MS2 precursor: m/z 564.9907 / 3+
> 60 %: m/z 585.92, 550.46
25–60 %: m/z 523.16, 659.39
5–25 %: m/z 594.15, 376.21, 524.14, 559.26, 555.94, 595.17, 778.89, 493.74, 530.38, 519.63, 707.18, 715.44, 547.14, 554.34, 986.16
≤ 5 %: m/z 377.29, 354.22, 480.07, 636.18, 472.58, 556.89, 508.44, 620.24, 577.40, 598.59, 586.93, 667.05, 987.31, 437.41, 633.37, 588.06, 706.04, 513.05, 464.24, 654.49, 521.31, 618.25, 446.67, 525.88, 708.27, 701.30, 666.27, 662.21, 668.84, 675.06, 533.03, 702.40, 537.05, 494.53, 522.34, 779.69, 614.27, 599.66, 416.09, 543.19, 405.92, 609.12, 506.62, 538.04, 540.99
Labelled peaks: 376.21 y1+; 523.16 y2+; 594.15 y3+; 707.18 y4+; 550.46 b8++; 585.92 b9++; 659.39 b10++; 377.29 y1+ M+1; 524.14 y2+ M+1; 595.17 y3+ M+1; 708.27 y4+ M+1
Rank 1: (+229.16)-DLDEVGQLAFK(+229.16), 0.99
Precursor error: +0.2 ppm
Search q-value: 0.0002
From protein: Activating signal cointegrator 1 complex subunit 3 (Ascc3, E9PZJ8)
Measured neutral mass: 1691.950 Da
Stretches of unproven order: D1-Q7

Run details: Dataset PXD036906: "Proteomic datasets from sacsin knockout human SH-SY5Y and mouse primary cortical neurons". Organism(s): Mus musculus. Peptides were produced with trypsin as the protease. Fragment ions were generated by CID. The fragment scans are low resolution (about ±0.5 m/z).